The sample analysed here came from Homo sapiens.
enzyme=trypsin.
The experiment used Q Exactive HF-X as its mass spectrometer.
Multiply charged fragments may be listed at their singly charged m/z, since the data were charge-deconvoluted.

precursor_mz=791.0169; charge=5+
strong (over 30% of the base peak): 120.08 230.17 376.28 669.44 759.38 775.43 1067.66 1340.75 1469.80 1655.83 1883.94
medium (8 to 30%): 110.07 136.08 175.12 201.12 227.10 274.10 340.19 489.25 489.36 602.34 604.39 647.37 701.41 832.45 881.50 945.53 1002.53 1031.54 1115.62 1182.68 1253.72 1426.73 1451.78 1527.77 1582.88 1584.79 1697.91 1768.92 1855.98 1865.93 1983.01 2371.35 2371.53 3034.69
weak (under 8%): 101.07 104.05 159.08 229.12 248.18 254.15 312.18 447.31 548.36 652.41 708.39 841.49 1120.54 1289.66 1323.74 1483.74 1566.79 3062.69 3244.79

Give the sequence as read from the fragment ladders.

The uncharged mass of the precursor at m/z 791.0169 (5+) is 3950.048 Da.

The y-ion series, read from the C-terminus, with a start of 19.018 (water plus a proton):
y1 376.28: +357.26 = K(+229.16)
y3 669.44: +293.16 = tentatively H + R, order unknown
y5 841.49: +172.05 = tentatively D + G, order unknown
y7 1067.66: +226.17 = tentatively L/I + L/I
y8 1182.68: +115.02 = D
y9 1253.72: +71.04 = A
y10 1340.75: +87.03 = S
y11 1469.80: +129.05 = E
y12 1582.88: +113.08 = L/I
y13 1697.91: +115.03 = D
y15 1855.98: +158.07 = tentatively A + S, or G + T, order unknown
Subtract the last y ion from the whole peptide (MH+): 2095.08 = a gap, left open

b ladder (N-terminus first), start = proton (1.007):
b ion 489.25: +488.24 = tentatively C(+57.02) + V, or M + Q, after taking off the terminal +229.16, order unknown
b ion 602.34: +113.09 = L/I
b ion 701.41: +99.07 = V
b ion 832.45: +131.04 = M
b ion 945.53: +113.08 = L/I
b ion 1289.66: +344.13 = a gap, left open
b ion 1426.73: +137.07 = H
b ion 1527.77: +101.04 = T
b ion 1584.79: +57.02 = G
b ion 1655.83: +71.04 = A
b ion 1768.92: +113.09 = L/I
b ion 1883.94: +115.02 = D
b ion 1983.01: +99.07 = V

Between the cleavages of b 1983.01 and y 1855.98, by the precursor mass: 113.07 = L/I

Together the steps give (488.24 Da)LVML(344.13 Da)HTGALDVL(158.07 Da)DLESAD(226.17 Da)(172.05 Da)(293.16 Da)K[TMT6plex], with each open stretch written as its mass. L is written for L/I.

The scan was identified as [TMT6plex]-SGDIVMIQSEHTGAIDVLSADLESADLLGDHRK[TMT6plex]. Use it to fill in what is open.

[TMT6plex]-SGD weighs 488.243, for the gap of 488.24.
QSE weighs 344.133, for the gap of 344.13.
SA weighs 158.069, for the gap of 158.07.
LL weighs 226.168, for the gap of 226.17.
GD weighs 172.048, for the gap of 172.05.
HR weighs 293.160, for the gap of 293.16.
Calculated mass 3950.046 Da; observed 3950.048 Da.

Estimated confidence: 99%
Interpreted peaks: 1883.94: b16; 669.44: y3; 1340.75: y10; 230.17: cleaved tag; 1655.83: b14; 376.28: y1; 1469.80: y11; 1067.66: y7; 110.07: Imm-H; 701.41: b5; 1768.92: b15; 1983.01: b17; 832.45: b6; 1697.91: y13; 1855.98: y15; 1582.88: y12; 274.10: SAD internal; 1584.79: b13; 1527.77: b12; 489.25: b3; 602.34: b4; 1865.93: b16-H2O; 201.12: LS internal; 1253.72: y9; 1426.73: b11; 1182.68: y8; 945.53: b7; 1451.78: y11-H2O; 159.08: TG internal; 1566.79: b13-H2O; 1289.66: b10; 229.12: DI internal; 101.07: Imm-Q; 841.49: y5; 104.05: Imm-M; 652.41: y3-NH3; 1323.74: y10-NH3